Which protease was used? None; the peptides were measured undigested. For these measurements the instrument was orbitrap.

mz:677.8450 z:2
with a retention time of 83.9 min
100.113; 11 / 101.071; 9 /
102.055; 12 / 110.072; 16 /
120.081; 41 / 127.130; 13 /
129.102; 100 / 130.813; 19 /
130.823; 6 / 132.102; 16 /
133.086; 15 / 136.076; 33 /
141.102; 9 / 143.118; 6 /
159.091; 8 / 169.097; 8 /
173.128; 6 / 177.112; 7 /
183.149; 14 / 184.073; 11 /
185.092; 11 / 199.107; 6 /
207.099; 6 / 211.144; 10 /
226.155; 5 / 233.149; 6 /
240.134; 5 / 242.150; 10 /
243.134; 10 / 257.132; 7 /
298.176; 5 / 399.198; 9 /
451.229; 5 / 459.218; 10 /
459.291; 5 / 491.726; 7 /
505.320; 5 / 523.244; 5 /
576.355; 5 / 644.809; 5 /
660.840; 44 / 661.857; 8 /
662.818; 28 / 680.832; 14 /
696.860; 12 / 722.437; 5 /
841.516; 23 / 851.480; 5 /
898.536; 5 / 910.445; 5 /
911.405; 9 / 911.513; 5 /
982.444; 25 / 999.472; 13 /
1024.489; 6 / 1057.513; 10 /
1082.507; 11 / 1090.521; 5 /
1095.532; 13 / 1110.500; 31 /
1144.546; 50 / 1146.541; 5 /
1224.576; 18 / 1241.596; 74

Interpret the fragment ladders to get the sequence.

Neutral mass 1353.675 Da (precursor m/z 677.8450, 2+).

y series (read from the C-terminus; start 19.018, water plus a proton):
y1 132.102: +113.084 = L/I
y? 910.445: +778.343 = a stretch of undetermined residues
y? 1057.513: +147.068 = F
y? 1144.546: +87.033 = S
y? 1241.596: +97.050 = P
Last y ion to whole peptide (MH+): 113.09 = L/I

Here is the b series, read from the N-terminus and starting from a proton (1.007):
b2 211.144: +210.137 = a gap that may be L/I + P (this step gives no order)
b3 298.176: +87.032 = S
b? 1024.489: +726.313 = a stretch of undetermined residues
b? 1095.532: +71.043 = A
Subtracting water and the last b ion from MH+: 241.14 = a gap that may be L/I + Q (this step gives no order)

The complement of y 910.445 lies 579.24 from b 1024.489: a stretch of undetermined residues
The complement of y 132.102 lies 128.06 from b 1095.532: Q

These singly charged ions give only part of the sequence: LPSF<gap 579.24>AQL. Each L may be isoleucine.

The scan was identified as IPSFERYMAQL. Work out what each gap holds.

ERYM weighs 579.248, for the gap of 579.24.
Peptide mass: 1353.675 Da (calculated).

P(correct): 99%
Matched peaks: Q immonium at 101.07 | E immonium at 102.06 | F immonium at 120.08 | y1 at 132.10 | Y immonium at 136.08 | a2 at 183.15 | b2 at 211.14 | y2-H2O at 242.15 | y2-NH3 at 243.13 | b3 at 298.18 | y7 at 910.45 | b8 at 1024.49 | y8 at 1057.51 | b9 at 1095.53 | y9 at 1144.55 | y10-NH3 at 1224.58 | y10 at 1241.60